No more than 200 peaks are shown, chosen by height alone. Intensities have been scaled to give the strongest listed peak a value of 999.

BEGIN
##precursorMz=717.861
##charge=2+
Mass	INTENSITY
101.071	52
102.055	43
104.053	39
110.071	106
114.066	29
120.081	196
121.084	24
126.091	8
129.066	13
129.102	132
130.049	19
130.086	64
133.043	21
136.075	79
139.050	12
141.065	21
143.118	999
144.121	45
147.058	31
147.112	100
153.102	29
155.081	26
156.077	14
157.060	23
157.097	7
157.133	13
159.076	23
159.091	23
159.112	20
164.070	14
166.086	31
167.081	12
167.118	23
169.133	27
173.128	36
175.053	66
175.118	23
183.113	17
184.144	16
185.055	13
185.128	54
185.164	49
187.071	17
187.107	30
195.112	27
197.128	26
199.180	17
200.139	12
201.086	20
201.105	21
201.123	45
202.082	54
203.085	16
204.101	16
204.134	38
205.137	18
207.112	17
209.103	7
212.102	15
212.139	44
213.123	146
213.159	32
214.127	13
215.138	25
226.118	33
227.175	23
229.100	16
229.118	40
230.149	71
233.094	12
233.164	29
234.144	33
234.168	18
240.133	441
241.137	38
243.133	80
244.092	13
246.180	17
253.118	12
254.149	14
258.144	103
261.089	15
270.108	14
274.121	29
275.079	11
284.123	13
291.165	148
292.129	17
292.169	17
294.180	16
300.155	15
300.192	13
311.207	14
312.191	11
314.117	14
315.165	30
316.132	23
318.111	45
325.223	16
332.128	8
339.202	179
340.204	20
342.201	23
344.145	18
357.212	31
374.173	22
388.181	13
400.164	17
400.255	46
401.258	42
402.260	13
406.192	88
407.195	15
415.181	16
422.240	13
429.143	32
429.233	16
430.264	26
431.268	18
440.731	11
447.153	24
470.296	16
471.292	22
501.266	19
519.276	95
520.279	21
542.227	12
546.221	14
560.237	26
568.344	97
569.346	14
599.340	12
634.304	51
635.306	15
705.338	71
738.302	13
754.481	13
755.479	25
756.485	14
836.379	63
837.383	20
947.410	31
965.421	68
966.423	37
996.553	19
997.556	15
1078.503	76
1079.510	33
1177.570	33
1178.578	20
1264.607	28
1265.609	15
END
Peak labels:
ion	m/z
Imm-E	102.055
Imm-M	104.053
y1-18	129.102
y1-17	130.086
a1	143.118
a1 isotope	144.121
y1	147.112
internal AD-28	159.076
internal SV-28	159.112
internal VI-28	185.164
internal AD	187.071
internal SV	187.107
internal DL-28	201.123
internal MA	203.085
internal VI	213.159
internal IE-28	215.138
internal DL	229.118
a2	230.149
internal EM-28	233.094
y2	234.144
b2-18	240.133
b2-18 isotope	241.137
internal IE	243.133
b2	258.144
internal EM	261.089
y3	291.165
y3 isotope	292.169
internal ADL	300.155
internal SVI	300.192
internal EMA-18	314.117
internal MAD	318.111
internal EMA	332.128
b3-18	339.202
b3-18 isotope	340.204
internal VIE	342.201
internal DLD	344.145
b3	357.212
internal IEM	374.173
y4-18	388.181
y4	406.192
y4 isotope	407.195
internal ADLD	415.181
internal SVIE	429.233
internal EMAD	447.153
b4	470.296
y5-18	501.266
y5	519.276
y5 isotope	520.279
b5	599.340
y6	634.304
y6 isotope	635.306
y7	705.338
y8	836.379
y8 isotope	837.383
y9-18	947.410
y9	965.421
y9 isotope	966.423
y10	1078.503
y10 isotope	1079.510
y11	1177.570
y11 isotope	1178.578
y12	1264.607
y12 isotope	1265.609
Candidate: (+57.02)-LSVIEMADLDGSK
Probability: 90%
Molecular formula: C60H103N15O23S
Matched intensity: 62%
Source protein: Pro-epidermal growth factor (Egf, P07522)
Organism: Rattus norvegicus
Neutral mass: 1433.707 Da
Stretches of unproven order: none

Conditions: Biological source: Rattus norvegicus. The sample: method: nanoLC-MS/MS, data-dependent acquisition, label-free. The proteins underwent trypsin digestion.